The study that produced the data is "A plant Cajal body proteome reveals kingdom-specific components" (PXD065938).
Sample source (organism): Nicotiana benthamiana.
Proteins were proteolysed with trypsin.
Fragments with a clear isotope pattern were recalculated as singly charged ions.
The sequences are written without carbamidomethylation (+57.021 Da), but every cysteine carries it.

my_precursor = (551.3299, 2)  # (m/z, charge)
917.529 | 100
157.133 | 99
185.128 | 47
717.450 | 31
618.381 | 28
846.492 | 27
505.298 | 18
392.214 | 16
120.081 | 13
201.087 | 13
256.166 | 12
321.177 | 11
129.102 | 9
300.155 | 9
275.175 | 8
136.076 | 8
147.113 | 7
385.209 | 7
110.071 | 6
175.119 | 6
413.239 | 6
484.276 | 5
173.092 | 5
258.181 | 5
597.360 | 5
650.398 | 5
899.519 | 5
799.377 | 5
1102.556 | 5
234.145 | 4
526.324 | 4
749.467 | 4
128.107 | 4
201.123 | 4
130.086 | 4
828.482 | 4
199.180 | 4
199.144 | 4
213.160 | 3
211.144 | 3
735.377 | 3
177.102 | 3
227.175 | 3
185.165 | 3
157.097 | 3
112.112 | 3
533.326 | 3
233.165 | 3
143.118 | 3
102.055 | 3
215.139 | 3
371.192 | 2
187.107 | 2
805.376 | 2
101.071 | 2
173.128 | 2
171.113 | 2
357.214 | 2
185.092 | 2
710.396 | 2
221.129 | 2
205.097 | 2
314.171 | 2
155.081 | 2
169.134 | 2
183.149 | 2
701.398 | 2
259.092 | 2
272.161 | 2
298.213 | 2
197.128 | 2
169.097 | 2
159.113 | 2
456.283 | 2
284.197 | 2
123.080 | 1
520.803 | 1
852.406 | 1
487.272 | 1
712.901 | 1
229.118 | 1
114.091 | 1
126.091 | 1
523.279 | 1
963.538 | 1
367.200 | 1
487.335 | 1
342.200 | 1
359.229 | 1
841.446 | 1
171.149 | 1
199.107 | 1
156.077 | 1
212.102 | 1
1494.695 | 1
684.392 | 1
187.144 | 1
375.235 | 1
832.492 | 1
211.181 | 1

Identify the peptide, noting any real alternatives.
  AIAEVLLASSK (confidence 0.99)

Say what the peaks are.
imm(E) (102.055), y1-H2O (129.102), y1-NH3 (130.086), y1 (147.113), a2 (157.133), int. AE-CO (173.092), b2 (185.128), int. VL-CO (185.165), int. LL-CO (199.180), int. AE (201.087), int. EV-CO (201.123), int. VL (213.160), int. LL (227.175), int. EV (229.118), y2 (234.145), b3 (256.166), int. LAS (272.161), int. LLA (298.213), int. AEV (300.155), int. IAE (314.171), y3 (321.177), int. EVL (342.200), a4 (357.214), y7++ (359.229), b4-H2O (367.200), b4 (385.209), y4 (392.214), int. IAEV (413.239), a5 (456.283), b5 (484.276), y5 (505.298), b6 (597.360), y6 (618.381), y7 (717.450), y8-H2O (828.482), y8 (846.492), y9-H2O (899.519), y9 (917.529)

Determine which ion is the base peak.
For m/z 917.529, the assignment is y9: the last 9 residues (AEVLLASSK), charge 1+.

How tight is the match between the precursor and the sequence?
The computed m/z is 551.3293; the error is therefore +1.0 ppm.

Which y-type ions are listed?
y1, y2, y3, y4, y5, y6, y7, y8 and y9.